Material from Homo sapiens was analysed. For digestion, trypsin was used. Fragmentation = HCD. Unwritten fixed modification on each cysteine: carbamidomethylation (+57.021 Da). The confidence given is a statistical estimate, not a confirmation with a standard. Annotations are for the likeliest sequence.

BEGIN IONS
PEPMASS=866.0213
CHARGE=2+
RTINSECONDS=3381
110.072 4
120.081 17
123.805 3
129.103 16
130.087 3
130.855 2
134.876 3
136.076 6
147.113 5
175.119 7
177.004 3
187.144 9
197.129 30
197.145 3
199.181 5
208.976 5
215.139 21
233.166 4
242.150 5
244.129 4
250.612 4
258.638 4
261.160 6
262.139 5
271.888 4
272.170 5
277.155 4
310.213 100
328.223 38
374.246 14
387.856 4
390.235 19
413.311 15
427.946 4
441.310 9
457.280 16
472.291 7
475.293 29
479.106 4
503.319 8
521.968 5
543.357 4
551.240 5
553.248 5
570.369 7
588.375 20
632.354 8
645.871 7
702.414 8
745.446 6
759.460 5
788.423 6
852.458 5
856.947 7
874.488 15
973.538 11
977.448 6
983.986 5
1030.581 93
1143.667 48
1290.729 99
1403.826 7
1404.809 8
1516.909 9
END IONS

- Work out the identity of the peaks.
  120.081 -> imm(F); 129.103 -> y1-18; 130.087 -> y1-17; 147.113 -> y1; 187.144 -> a2; 197.129 -> b2-18; 215.139 -> b2; 233.166 -> int(IF-28); 244.129 -> y2-18; 261.160 -> int(IF); 262.139 -> y2; 310.213 -> b3-18; 328.223 -> b3; 374.246 -> int(LIF); 390.235 -> y3; 413.311 -> a4; 441.310 -> b4; 475.293 -> int(TLIF); 503.319 -> y4; 570.369 -> b5-18; 588.375 -> b5; 632.354 -> y5; 645.871 -> y11^2; 702.414 -> y12^2; 745.446 -> y6; 874.488 -> y7; 1030.581 -> y9; 1143.667 -> y10; 1290.729 -> y11; 1403.826 -> y12; 1516.909 -> y13

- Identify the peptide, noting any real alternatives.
  * ITLIFLGVELEIKDK (confidence 0.99)

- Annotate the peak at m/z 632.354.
  At m/z 632.354 the ion is y5, which denotes the last 5 residues (EIKDK), charge 1+.

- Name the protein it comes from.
  NAD-capped RNA hydrolase NUDT12 (NUDT12, Q9BQG2), residues 194 to 208.

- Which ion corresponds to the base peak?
  At m/z 310.213 the ion is b3-18, which denotes the first 3 residues (ITL), charge 1+ after loss of water.

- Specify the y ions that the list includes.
  y1, y2, y3, y4, y5, y6, y7, y9, y10, y11, y12 and y13.